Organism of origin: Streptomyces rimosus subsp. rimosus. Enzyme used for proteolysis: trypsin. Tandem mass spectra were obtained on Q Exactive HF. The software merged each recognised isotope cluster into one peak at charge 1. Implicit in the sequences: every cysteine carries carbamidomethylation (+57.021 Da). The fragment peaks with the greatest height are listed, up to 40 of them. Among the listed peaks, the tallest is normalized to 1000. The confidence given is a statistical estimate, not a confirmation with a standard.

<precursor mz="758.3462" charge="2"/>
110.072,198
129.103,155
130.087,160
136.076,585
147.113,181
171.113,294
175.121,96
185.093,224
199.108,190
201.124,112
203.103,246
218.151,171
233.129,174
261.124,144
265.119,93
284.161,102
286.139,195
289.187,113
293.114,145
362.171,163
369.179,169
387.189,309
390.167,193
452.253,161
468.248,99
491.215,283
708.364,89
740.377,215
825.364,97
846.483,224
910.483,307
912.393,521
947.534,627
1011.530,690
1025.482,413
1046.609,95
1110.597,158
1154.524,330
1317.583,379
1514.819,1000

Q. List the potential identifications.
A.
* TPYEISDEEYAAK | confident

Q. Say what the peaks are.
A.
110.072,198 none
129.103,155 y1-H2O
130.087,160 y1-NH3
136.076,585 immonium Y
147.113,181 y1
171.113,294 a2
175.121,96 none
185.093,224 none
199.108,190 b2
201.124,112 y2-NH3
203.103,246 none
218.151,171 y2
233.129,174 PY-CO internal
261.124,144 PY internal
265.119,93 YE-CO internal
284.161,102 none
286.139,195 none
289.187,113 y3
293.114,145 YE internal
362.171,163 b3
369.179,169 none
387.189,309 none
390.167,193 PYE internal
452.253,161 y4
468.248,99 none
491.215,283 b4
708.364,89 none
740.377,215 none
825.364,97 y7
846.483,224 none
910.483,307 none
912.393,521 y8
947.534,627 none
1011.530,690 none
1025.482,413 y9
1046.609,95 none
1110.597,158 none
1154.524,330 y10
1317.583,379 y11
1514.819,1000 none

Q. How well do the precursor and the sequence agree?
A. Error in ppm: +0.1 (calculated m/z 758.3461).

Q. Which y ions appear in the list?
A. y1, y2, y3, y4, y7, y8, y9, y10 and y11.

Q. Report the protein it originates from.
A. Calcineurin-like phosphoesterase (SRIMR7_30355, A0ABY3ZAJ2), residues 160 to 172.

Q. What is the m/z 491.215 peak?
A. At m/z 491.215: b4, corresponding to the first 4 residues (TPYE), charge 1+.